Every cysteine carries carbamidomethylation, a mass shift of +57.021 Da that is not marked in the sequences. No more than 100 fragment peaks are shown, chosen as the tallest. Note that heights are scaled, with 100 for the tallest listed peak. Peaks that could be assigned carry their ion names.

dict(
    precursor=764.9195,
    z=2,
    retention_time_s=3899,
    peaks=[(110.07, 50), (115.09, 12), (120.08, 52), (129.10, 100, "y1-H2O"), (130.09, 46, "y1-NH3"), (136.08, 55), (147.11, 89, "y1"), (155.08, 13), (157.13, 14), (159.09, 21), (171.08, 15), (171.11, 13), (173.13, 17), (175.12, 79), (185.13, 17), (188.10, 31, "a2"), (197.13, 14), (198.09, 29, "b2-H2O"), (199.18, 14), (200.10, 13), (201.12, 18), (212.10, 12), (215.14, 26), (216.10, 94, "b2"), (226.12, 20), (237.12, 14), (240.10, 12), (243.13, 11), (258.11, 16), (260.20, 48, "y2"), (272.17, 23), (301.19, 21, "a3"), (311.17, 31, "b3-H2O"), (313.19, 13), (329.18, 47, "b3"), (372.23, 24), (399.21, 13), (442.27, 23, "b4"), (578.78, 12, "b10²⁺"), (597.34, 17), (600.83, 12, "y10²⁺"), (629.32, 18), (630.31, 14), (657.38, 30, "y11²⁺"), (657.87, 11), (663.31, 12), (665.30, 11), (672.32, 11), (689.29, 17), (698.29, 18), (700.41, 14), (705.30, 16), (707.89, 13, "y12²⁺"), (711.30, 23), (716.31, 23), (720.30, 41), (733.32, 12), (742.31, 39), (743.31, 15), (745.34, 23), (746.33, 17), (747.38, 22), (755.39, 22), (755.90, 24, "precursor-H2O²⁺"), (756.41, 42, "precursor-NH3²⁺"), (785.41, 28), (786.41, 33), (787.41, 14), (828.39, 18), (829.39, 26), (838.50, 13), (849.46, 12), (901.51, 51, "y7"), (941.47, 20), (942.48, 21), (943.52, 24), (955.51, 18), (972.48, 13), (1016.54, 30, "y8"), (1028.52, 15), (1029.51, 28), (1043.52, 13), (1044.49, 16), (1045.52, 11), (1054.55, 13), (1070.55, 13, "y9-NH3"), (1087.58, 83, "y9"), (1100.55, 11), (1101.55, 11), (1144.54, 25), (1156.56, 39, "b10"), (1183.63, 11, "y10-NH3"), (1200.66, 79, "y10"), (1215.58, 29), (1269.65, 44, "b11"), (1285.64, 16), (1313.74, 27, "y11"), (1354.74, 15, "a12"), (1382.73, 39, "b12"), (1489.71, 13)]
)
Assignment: NTLLADERNELLK - very strong, 99%
PTMs: none | Elemental formula: C65H113N19O23 | Bond coverage: 9 of 12 | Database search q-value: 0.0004 | Organism: Homo sapiens | Precursor neutral mass: 1527.824 Da

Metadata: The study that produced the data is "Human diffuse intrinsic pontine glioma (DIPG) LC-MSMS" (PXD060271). The analysed material came from Homo sapiens. The sample: material: cells; extract: anti-Flag immunoprecipitation. Proteins were cut into peptides with trypsin. Measured on Q Exactive HF (HCD).